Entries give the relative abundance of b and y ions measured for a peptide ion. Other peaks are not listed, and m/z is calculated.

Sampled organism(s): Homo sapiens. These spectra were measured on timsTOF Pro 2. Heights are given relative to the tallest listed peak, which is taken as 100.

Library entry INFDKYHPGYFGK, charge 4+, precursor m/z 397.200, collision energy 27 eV
334.674 : 100 y6^2
351.203 : 10 y3
391.198 : 60 b6^2
403.203 : 45 y7^2
508.253 : 29 b8^2
514.266 : 35 y4
548.782 : 31 y9^2
571.287 : 27 y5
606.296 : 34 y10^2
668.340 : 89 y6
781.388 : 32 b6
805.399 : 30 y7
968.462 : 29 y8

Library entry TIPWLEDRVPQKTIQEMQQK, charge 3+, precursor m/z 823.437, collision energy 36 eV
403.230 : 17 y3
498.271 : 47 b4
534.270 : 30 y4
567.303 : 64 y9^2
663.313 : 33 y5
679.858 : 48 y11^2
732.404 : 29 b12^2
782.928 : 70 b13^2
791.372 : 43 y6
807.443 : 71 y13^2
904.456 : 31 y7
929.478 : 41 y15^2
986.020 : 96 y16^2
1005.503 : 100 y8
1079.060 : 68 y17^2
1097.570 : 48 b18^2
1127.586 : 69 y18^2
1133.598 : 23 y9
1161.599 : 25 b19^2
1358.710 : 28 y11

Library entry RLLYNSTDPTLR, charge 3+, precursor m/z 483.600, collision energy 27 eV
243.655 : 12 y4^2
288.203 : 17 y2
374.211 : 17 b6^2
383.277 : 21 b3
389.251 : 7 y3
482.248 : 11 b8^2
486.303 : 100 y4
546.340 : 23 b4
601.330 : 8 y5
660.383 : 44 b5
702.378 : 15 y6
747.415 : 16 b6
789.410 : 9 y7
848.462 : 2 b7
903.453 : 10 y8
963.489 : 3 b8

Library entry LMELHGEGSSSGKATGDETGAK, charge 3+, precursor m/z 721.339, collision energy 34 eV
218.150 : 46 y2
245.132 : 68 b2
374.174 : 24 b3
376.219 : 63 y4
425.201 : 84 y9^2
487.258 : 40 b4
489.249 : 92 y10^2
517.759 : 89 y11^2
593.264 : 50 b12^2
604.791 : 80 y13^2
620.289 : 41 y6
624.317 : 54 b5
657.311 : 96 b13^2
676.818 : 62 y15^2
677.310 : 71 y7
681.339 : 37 b6
692.830 : 52 b14^2
741.339 : 100 y16^2
743.354 : 58 b15^2
769.850 : 66 y17^2
778.358 : 29 y8
810.381 : 44 b7
829.378 : 50 b17^2
838.380 : 90 y18^2
849.395 : 58 y9
867.403 : 51 b8
893.899 : 51 b18^2
894.922 : 39 y19^2
944.423 : 24 b19^2
954.435 : 50 b9
959.443 : 46 y20^2
972.934 : 42 b20^2
977.490 : 15 y10
1008.452 : 85 b21^2
1024.963 : 54 y21^2
1034.511 : 18 y11
1121.543 : 45 y12
1185.521 : 7 b12
1295.607 : 59 y14
1352.629 : 9 y15

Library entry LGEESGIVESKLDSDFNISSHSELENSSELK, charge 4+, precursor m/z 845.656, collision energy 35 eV
300.155 : 57 b3
429.198 : 100 b4
516.230 : 43 b5
573.251 : 27 b6
677.346 : 24 y6
680.323 : 35 y12^2
686.336 : 26 b7
723.839 : 57 y13^2
780.375 : 68 b15^2
780.381 : 49 y14^2
785.404 : 36 b8
806.389 : 30 y7
914.447 : 32 b9
919.473 : 52 y8
967.473 : 47 b18^2
1001.479 : 25 b10
1011.966 : 34 y18^2
1048.516 : 29 y9
1069.480 : 39 y19^2
1123.035 : 47 b21^2
1126.022 : 55 y20^2
1129.573 : 34 b11
1135.548 : 30 y10
1272.607 : 14 y11
1287.614 : 53 b24^2
1298.106 : 39 y23^2
1347.641 : 22 y24^2